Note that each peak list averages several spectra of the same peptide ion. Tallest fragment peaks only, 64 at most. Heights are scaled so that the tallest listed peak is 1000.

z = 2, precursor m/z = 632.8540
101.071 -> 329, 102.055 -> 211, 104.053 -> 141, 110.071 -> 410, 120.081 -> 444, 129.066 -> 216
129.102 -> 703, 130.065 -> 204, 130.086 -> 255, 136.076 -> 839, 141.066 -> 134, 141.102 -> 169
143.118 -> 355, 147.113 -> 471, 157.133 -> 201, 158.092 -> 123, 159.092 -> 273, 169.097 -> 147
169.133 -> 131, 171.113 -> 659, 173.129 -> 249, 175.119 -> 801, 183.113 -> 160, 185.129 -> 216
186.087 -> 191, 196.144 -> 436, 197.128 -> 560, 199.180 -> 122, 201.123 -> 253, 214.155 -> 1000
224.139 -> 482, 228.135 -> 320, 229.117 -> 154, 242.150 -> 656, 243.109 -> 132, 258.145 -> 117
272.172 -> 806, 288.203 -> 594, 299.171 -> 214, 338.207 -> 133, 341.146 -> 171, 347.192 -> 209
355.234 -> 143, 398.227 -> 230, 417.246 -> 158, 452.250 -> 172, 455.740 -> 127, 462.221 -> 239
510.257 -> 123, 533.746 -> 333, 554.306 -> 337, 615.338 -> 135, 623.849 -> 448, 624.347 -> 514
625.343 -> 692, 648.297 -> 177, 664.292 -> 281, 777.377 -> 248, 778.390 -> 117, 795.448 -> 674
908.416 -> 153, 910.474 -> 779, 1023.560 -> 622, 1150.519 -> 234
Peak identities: 175.12 -> y1; 288.20 -> y2; 417.25 -> y3; 554.31 -> y4; 625.34 -> y5; 795.45 -> y7; 398.23 -> y7^2; 910.47 -> y8; 455.74 -> y8^2; 1023.56 -> y9; 242.15 -> b2; 355.23 -> b3; 158.09 -> y1-NH3; 224.14 -> b2-H2O; 338.21 -> b3-NH3; 452.25 -> b4-H2O; 510.26 -> b5-NH3; 101.07 -> a1; 214.16 -> a2; 623.85 -> precursor-H2O^2; 624.35 -> precursor-NH3^2; 143.12 -> int(GI-CO); 157.13 -> int(IA-CO); 171.11 -> int(GI); 185.13 -> int(IA); 201.12 -> int(ID-CO); 229.12 -> int(ID); 102.06 -> immonium E; 110.07 -> immonium H
Candidates:
#1 QLIDGIAHELR - very strong, 99%
Modifications: none | Monoisotopic mass: 1263.6935 Da | Matched intensity: 54% | Bond coverage: 8 of 10 | Stretches of unproven order: Q1-L2, G5-I6

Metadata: Material from Escherichia coli was analysed. Fragmentation method: HCD.